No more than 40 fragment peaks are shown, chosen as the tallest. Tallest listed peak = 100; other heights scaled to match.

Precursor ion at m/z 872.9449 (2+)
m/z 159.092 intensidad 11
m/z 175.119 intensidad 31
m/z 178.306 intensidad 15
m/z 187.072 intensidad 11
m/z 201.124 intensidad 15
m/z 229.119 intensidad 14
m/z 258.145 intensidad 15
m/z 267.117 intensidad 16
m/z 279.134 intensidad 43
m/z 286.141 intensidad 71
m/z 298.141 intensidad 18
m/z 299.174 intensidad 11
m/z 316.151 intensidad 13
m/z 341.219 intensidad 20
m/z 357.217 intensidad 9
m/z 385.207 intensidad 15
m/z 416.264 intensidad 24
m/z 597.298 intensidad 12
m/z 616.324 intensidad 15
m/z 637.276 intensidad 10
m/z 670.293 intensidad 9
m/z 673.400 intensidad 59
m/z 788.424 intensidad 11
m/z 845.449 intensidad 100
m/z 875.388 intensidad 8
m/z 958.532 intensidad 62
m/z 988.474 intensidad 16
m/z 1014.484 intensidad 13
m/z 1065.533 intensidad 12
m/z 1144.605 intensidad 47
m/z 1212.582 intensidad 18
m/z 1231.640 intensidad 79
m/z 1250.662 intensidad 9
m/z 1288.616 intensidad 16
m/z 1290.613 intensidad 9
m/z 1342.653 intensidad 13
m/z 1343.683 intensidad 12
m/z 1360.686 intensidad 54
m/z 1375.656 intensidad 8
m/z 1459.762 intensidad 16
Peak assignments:
ion	m/z
imm W	159.092
y1+	175.119
b2+	187.072
internal VE-CO	201.124
internal VE	229.119
a3+	258.145
b3+	286.141
internal VES-H2O	298.141
internal VES	316.151
b4+	385.207
y4+	416.264
y11++	616.324
y6+	673.400
y7+	788.424
y8+	845.449
y9+	958.532
y10+	1144.605
y11+	1231.640
y12+	1360.686
y13+	1459.762
Top candidate: ADVVESWIGDKEGIAR
Match confidence: 99%
Mods: none; Elemental formula: C76H121N21O26; Precursor mass error: -2.2 ppm; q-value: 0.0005; Residues the ladder does not order: A1-D2, K11-E12, G13-A15

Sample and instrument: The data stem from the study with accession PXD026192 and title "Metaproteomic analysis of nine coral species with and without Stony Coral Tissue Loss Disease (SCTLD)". Recorded for this sample: organism: Pseudodiploria clivosa; material: coral nubbin (tissue with skeleton). Proteolytic enzyme: trypsin. Instrument of acquisition: Orbitrap Fusion Lumos.